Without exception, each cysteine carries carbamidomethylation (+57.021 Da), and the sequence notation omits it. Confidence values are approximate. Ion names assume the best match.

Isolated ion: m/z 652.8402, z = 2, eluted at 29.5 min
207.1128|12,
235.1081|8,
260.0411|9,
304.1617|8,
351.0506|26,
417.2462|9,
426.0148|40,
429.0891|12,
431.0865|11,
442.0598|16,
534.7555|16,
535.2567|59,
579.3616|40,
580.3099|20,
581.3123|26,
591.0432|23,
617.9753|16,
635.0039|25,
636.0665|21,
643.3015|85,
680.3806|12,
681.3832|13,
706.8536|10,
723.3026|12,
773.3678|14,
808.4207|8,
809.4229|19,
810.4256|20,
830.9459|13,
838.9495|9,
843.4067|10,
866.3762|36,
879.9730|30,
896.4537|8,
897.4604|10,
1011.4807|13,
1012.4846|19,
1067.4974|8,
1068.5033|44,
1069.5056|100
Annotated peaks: 773.3678 = y7
Assignment: VFVSVGVEDPEK
Assignment confidence: 0.60
Measured neutral mass: 1303.666 Da

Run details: organism=Staphylococcus aureus. Conditions of this sample: strain: USA300 JE2; material: cells; medium: tryptic soy agar with 100 mM MgCl2; time: 24 h growth; extract: streptavidin enrichment of probe-labelled proteins. Cleaved with trypsin. Recorded with CID fragmentation (instrument: LTQ Orbitrap).